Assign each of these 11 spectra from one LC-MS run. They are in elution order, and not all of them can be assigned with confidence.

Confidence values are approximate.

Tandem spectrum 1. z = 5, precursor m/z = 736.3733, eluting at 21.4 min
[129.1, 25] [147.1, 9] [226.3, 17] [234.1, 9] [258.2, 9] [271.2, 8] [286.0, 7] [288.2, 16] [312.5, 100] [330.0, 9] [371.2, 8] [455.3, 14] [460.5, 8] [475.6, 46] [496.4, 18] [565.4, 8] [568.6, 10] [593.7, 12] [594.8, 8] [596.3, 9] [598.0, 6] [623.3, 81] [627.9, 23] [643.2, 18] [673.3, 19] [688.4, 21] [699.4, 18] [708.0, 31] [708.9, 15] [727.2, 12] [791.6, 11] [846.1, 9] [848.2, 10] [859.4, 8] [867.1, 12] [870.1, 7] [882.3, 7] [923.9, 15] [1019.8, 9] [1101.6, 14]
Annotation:
129.1	y1-H2O
147.1	y1
234.1	y2
258.2	y5++
371.2	y3
455.3	y9++
496.4	b5
643.2	b6
673.3	y7
708.0	y14++
727.2	b13++
791.6	b14++
870.1	y25+++
1019.8	b19++
Top candidate: GDSVHFKPDSVHFKPASSNPKPITGHHVSAGSHSK as its M+1 isotope (85%)
Mods: none
Molecular formula: C162H246N50O49

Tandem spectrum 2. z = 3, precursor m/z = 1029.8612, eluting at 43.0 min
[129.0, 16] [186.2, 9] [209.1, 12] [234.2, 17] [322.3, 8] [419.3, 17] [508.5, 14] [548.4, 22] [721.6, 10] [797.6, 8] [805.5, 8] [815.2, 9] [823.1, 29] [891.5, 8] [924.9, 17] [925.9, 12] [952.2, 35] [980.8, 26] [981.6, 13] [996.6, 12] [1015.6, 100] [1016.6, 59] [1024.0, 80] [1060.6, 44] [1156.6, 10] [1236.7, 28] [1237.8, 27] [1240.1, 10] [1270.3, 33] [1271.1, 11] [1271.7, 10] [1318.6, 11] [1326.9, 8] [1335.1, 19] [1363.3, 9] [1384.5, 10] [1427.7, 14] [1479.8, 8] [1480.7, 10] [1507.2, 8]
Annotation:
129.0	y1-H2O
209.1	b2
234.2	y2
322.3	b3
419.3	y4
548.4	y5
721.6	y13-H2O++
891.5	y8
952.2	b24+++
1270.3	b21++
1326.9	y22++
1335.1	b22++
1363.3	b23++
1427.7	b24++
Top candidate: HALLEEENRVWHLVRPTDEVDEGKSK as its M+1 isotope (90%)
Mods: none
Molecular formula: C134H212N40O44

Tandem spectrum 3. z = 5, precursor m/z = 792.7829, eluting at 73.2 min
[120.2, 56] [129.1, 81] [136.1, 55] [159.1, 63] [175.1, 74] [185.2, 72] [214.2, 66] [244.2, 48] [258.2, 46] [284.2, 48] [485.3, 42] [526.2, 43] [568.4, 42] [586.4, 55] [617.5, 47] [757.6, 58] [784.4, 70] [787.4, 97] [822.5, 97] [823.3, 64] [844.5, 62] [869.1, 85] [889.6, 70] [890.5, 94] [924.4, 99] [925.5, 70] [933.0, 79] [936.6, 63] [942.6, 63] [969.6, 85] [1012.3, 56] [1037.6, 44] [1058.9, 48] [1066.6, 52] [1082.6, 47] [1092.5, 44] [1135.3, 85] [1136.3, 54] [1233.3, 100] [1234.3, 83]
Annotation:
120.2	immonium F
136.1	immonium Y
159.1	immonium W
175.1	y1
214.2	b2
822.5	y19+++
889.6	b19++ or y22+++
924.4	b9
925.5	b9 iso1
1037.6	b10
1135.3	y17++
1233.3	y19++
Top candidate: VNGSSHVENIQGAGGSPVSWEHFFHSLMLYHEHLR as its M+1 isotope (60%)

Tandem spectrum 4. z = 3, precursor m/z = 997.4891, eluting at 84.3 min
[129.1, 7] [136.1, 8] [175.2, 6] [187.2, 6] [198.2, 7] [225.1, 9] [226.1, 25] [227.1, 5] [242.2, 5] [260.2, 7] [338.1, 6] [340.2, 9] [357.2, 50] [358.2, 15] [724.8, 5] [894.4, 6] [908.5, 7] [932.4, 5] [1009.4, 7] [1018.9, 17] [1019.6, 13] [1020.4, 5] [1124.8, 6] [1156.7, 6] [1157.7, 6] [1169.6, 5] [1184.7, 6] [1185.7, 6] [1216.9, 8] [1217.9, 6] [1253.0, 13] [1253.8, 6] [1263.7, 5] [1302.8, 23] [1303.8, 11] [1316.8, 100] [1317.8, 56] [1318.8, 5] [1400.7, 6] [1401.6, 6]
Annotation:
175.2	y1
198.2	b4++
225.1	b2
226.1	y3++
338.1	b3
894.4	y7
1009.4	y8
1018.9	y17-NH3++ or y17-H2O++
1263.7	b12
1400.7	y11
1401.6	y11 iso1
Top candidate: SHLGAENNIDLVLNVEDFDVESKFER as its M+1 isotope (75%)

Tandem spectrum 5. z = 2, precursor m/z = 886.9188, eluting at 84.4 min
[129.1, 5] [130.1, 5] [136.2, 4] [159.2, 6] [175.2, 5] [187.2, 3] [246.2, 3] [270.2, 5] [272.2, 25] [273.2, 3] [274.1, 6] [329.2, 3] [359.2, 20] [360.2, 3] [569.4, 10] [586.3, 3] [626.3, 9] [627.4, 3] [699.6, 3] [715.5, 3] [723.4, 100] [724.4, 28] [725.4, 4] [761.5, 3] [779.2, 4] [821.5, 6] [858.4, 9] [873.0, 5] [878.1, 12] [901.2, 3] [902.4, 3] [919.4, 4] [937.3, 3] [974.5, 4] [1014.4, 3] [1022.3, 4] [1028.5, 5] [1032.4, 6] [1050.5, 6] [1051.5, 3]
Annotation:
159.2	immonium W
175.2	y1
272.2	y2
359.2	y3
360.2	y3 iso1
569.4	y5
626.3	y6
627.4	y6 iso1
723.4	y7
724.4	y7 iso1
878.1	precursor-H2O++
1032.4	b10-H2O
1050.5	b10
1051.5	b10 iso1
Top candidate: ICS[-18.0106]WM[+15.9949]GTGLCPGPLSPR (20%) / ICSWM[+15.9949]GT[-18.0106]GLCPGPLSPR (15%)
The doubt is over which residue is modified.

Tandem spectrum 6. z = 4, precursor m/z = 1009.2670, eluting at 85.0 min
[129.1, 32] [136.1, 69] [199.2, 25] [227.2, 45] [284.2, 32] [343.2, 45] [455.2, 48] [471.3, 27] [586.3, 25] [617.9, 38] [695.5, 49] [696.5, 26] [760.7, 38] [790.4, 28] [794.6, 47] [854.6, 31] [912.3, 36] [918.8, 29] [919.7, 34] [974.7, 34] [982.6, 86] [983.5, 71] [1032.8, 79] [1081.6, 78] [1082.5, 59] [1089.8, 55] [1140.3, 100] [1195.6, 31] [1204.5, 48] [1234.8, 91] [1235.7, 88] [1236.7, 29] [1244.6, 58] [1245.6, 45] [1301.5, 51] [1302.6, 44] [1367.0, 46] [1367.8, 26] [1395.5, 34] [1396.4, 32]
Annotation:
129.1	y1-H2O
136.1	immonium Y
343.2	y3
455.2	b3
471.3	y4
617.9	y11++
760.7	y20+++
790.4	y14++
794.6	y7
919.7	y16++
982.6	b8
1032.8	y18++
1081.6	b9
1082.5	b9 iso1
1089.8	y19++
1140.3	y20++
1204.5	y21++
1234.8	y11
1235.7	y11 iso1
1244.6	b10
1245.6	b10 iso1
1301.5	b11
1302.6	b11 iso1
Top candidate: KYYPTAEEVYGPEVETIVQEEDTQ[Deamidated]PLTEPIIKPVK (50%) / KYYPTAEEVYGPEVETIVQ[Deamidated]EEDTQPLTEPIIKPVK (40%)
The doubt is over which residue is modified.

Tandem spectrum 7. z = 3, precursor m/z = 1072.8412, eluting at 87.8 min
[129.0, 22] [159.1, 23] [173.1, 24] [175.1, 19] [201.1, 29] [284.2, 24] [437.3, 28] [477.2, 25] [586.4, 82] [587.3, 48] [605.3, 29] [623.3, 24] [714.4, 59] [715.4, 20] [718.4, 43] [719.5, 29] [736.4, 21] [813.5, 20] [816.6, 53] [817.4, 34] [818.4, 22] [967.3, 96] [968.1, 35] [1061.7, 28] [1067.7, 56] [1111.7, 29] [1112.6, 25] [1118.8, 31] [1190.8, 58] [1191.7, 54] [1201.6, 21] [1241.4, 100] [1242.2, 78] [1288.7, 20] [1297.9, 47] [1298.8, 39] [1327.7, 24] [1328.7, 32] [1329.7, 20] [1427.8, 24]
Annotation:
129.0	y1-H2O
159.1	immonium W
175.1	b2
284.2	y2
437.3	b4
605.3	b5-H2O
623.3	b5
736.4	b6
967.3	y18++
1118.8	y21++
1190.8	y23++
1201.6	y11 or b23++
1241.4	y24++
1288.7	y12
1297.9	y25++
Top candidate: SSFDWLTGSSTDPLVD[Dehydrated]HTSPSSDSLLFAHK (20%) / SSFDWLTGSSTDPLVDHT[Dehydrated]SPSSDSLLFAHK (10%)
The doubt is over which residue is modified.

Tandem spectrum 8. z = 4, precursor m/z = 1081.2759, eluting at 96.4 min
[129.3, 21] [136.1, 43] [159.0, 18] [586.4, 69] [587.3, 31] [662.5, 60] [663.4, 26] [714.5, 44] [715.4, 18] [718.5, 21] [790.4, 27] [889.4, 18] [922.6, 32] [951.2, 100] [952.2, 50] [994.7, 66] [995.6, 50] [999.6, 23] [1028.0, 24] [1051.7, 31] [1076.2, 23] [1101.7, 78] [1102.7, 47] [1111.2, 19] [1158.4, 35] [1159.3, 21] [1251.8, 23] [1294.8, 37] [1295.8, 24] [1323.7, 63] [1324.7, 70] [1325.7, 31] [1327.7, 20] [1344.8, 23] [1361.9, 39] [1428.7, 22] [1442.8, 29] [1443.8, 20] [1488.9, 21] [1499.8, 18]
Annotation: nothing assigned
Top candidate: unidentified

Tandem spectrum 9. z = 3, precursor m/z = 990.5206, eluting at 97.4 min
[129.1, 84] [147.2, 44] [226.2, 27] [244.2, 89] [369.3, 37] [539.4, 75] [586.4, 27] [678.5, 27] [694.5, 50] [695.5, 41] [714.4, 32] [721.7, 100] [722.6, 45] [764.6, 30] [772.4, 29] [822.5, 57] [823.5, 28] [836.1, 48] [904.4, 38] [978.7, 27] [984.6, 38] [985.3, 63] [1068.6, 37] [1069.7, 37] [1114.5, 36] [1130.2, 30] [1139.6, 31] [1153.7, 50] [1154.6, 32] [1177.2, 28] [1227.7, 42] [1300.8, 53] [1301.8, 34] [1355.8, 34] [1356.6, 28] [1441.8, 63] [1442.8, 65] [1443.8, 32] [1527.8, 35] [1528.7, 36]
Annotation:
129.1	y1-H2O
147.2	y1
369.3	b3
678.5	b12++
694.5	b6
721.7	y12++
764.6	b14++
772.4	y13++
822.5	b7
823.5	b7 iso1
836.1	b22+++
978.7	a9
984.6	precursor-H2O+++
1068.6	y9
1300.8	y23++
1355.8	b12
1356.6	b12 iso1
1441.8	y12
1442.8	y12 iso1
1527.8	b14
1528.7	b14 iso1
Top candidate: VIRPLDQPSSFDATPYIKDLFTCTIK as its M+1 isotope (85%)

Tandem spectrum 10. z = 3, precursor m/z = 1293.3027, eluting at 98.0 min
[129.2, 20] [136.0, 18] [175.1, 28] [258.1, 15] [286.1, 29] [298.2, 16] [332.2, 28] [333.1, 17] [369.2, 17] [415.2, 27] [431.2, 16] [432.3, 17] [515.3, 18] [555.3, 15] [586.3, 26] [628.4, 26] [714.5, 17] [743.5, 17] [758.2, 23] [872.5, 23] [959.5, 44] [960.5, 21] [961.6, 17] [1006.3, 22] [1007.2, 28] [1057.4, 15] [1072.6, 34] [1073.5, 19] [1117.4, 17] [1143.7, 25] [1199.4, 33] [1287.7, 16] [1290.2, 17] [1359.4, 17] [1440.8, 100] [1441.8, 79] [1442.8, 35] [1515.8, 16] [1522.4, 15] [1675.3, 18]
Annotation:
136.0	immonium Y
175.1	y1
258.1	a2 or y4++
286.1	b2
415.2	b3
515.3	y4
628.4	y5
743.5	y6
758.2	b14++
872.5	y7
959.5	y8
960.5	y8 iso1
1006.3	y19++
1057.4	y20++
1072.6	y9
1073.5	y9 iso1
1143.7	y10
1287.7	b12
1359.4	b26-H2O++
1440.8	y13
1441.8	y13 iso1
1515.8	b14
Top candidate: VWELGGCAN[+0.9840]KEVLDYSTPTTNGTPEAALSEDINLIR (45%) / VWELGGCANKEVLDYSTPTTNGTPEAALSEDINLIR as its M+1 isotope (20%)
A deamidated peptide is hard to tell from a heavier isotope of the unmodified one.

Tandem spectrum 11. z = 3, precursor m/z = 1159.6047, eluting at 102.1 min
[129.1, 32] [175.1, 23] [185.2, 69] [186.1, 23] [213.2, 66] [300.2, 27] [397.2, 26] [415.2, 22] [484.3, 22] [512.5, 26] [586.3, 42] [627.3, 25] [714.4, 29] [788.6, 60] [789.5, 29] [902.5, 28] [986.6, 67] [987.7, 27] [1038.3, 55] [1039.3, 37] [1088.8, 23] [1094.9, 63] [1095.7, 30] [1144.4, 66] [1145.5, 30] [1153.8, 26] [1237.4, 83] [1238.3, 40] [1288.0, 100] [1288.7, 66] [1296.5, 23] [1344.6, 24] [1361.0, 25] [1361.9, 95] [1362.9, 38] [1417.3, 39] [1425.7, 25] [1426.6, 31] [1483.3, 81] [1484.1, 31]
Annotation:
129.1	y1-H2O
185.2	a2
213.2	b2
484.3	a5
512.5	b5
627.3	b6
788.6	y7
789.5	y7 iso1
902.5	b8
1094.9	y20++
1144.4	y10 or y21++
1153.8	precursor-H2O+++
1288.0	y24++
1344.6	y12
1361.9	y25++
1425.7	y26++
1483.3	y27++
Top candidate: LVEGLDQFTGEVISSVSELQ[Deamidated]SLKVEPSAEKEK (65%) / LVEGLDQFTGEVISSVSELQSLKVEPSAEKEK as its M+1 isotope (10%)
A deamidated peptide is hard to tell from a heavier isotope of the unmodified one.

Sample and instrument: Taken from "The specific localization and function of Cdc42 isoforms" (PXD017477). Sample organism: Homo sapiens. Conditions of this sample: strain: HEK; material: cell lysate; extract: GFP-Trap immunoprecipitation, on-bead trypsin/LysC digest; time: 2 days after transfection. The proteins had been digested by trypsin. Acquired on Orbitrap Fusion with HCD. Fragment masses are of low resolution, good to about 0.5 m/z.